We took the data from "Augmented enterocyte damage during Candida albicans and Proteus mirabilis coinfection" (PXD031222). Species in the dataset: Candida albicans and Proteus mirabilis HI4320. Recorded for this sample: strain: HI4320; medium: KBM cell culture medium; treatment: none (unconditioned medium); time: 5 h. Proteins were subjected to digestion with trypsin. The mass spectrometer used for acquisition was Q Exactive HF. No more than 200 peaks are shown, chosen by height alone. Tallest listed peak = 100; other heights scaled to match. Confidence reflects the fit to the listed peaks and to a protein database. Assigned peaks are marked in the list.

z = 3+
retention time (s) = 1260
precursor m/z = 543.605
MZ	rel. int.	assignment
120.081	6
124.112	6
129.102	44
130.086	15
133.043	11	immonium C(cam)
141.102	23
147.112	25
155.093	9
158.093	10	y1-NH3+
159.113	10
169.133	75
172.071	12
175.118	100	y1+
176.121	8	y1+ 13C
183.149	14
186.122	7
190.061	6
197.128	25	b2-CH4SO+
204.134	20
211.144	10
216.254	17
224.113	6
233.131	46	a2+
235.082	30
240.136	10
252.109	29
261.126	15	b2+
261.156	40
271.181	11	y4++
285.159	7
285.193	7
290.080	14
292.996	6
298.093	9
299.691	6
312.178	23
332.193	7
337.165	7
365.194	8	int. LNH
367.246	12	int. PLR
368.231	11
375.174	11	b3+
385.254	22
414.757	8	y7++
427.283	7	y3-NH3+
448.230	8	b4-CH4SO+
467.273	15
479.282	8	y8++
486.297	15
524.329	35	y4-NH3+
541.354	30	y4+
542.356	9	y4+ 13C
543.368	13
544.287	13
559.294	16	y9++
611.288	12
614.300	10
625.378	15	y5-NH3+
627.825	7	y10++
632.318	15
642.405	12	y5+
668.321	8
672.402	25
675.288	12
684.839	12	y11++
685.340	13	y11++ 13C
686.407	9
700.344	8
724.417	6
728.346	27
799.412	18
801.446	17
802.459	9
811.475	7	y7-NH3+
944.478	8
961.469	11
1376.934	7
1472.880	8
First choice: M[+15.9949]LNHC[+57.0215]ESVTPLRR
How sure: 0.99
Next best: n/a
PTMs: oxidation on M1 and carbamidomethylation on C5
Calculated monoisotopic mass: 1627.7923 Da
Intensity explained: 36%
Cleavages seen: 8 of 12
Source protein: Enoyl-[acyl-carrier-protein] reductase [NADH] (fabI, B4EWL3)
Position in protein: 206-218
Organism: Proteus mirabilis
Measured neutral mass: 1627.793 Da
Stretches of unproven order: M1-L2, S7-V8, P10-R12